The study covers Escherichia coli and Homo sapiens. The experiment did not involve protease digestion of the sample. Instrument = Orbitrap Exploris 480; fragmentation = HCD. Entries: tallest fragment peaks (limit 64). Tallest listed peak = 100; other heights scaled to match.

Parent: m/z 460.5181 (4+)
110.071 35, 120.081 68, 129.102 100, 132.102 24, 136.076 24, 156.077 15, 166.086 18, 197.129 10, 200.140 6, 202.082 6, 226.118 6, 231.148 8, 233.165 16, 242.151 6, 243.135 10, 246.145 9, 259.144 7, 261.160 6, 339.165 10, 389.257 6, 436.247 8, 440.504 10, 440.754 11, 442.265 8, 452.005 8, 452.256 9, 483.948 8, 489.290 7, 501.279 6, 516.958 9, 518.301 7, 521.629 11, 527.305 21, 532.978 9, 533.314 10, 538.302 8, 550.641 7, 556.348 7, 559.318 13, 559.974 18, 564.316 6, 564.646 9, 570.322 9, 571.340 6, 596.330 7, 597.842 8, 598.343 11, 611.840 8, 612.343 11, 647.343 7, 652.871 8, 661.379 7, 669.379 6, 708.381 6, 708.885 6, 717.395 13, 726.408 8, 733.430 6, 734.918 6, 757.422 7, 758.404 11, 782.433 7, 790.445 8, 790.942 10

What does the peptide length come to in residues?
Length: 15 residues.

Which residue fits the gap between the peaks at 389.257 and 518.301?
Spacing 129.044 -> glutamate (E), residue mass 129.043.

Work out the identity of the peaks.
132.102 = y1 | 661.379 = y11²⁺ | 782.433 = y13²⁺ | 389.257 = b3 | 518.301 = b4 | 647.343 = b5 | 733.430 = b12²⁺ | 489.290 = b12³⁺ | 790.445 = b13²⁺ | 527.305 = b13³⁺ | 242.151 = y2-H2O | 243.135 = y2-NH3 | 652.871 = y11-NH3²⁺ | 717.395 = y12-NH3²⁺ | 259.144 = b2-NH3 | 501.279 = b4-NH3 | 110.071 = immonium H | 120.081 = immonium F | 790.942 = b13²⁺ isotope

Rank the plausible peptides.
KFLEENKVKVLHNQL
Estimated probability: 0.99